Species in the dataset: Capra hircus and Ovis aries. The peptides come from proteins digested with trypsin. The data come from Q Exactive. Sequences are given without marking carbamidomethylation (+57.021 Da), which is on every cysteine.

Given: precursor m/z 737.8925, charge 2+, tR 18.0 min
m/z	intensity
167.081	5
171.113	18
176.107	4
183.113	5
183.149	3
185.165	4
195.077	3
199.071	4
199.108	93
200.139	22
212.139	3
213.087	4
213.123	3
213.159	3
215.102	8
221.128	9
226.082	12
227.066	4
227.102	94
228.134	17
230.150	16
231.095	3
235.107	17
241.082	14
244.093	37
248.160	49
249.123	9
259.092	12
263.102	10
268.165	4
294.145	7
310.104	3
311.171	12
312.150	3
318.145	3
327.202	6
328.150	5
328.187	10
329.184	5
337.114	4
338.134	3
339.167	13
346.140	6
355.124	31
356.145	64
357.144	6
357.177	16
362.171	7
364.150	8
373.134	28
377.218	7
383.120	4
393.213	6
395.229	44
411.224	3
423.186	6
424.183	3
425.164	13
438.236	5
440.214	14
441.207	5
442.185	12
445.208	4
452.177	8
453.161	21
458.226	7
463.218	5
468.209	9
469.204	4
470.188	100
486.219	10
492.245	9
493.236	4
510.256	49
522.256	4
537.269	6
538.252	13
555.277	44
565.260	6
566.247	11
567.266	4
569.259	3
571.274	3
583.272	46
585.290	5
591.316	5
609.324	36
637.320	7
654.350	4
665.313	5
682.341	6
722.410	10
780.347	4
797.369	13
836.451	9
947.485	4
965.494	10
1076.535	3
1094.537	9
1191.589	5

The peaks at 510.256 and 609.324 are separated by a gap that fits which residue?
The spacing comes out at 99.068. That corresponds to valine (V), residue mass 99.068.

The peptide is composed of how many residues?
Number of residues: 13.

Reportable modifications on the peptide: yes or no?
None.

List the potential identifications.
LGIPEENIVDFTK [0.99]

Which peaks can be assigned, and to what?
171.113,b2
230.150,y2-H2O
248.160,y2
268.165,int(GIP)
327.202,int(NIV)
328.187,int(IVD)
338.134,int(PEE-H2O)
339.167,int(ENI-H2O)
346.140,int(DFT-H2O)
355.124,int(EEN-H2O)
356.145,int(PEE)
357.177,int(ENI)
362.171,int(VDF)
364.150,int(DFT)
373.134,int(EEN)
377.218,y3-H2O
395.229,y3
463.218,int(VDFT)
470.188,int(PEEN)
486.219,int(EENI)
492.245,y4-H2O
510.256,y4
583.272,int(PEENI)
591.316,y5-H2O
609.324,y5
682.341,int(PEENIV)
722.410,y6
836.451,y7
947.485,y8-H2O
965.494,y8
1076.535,y9-H2O
1094.537,y9
1191.589,y10

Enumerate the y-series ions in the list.
y2, y3, y4, y5, y6, y7, y8, y9 and y10.

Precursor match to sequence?
The theoretical value, m/z 737.8930, yields a relative error of -0.7 ppm.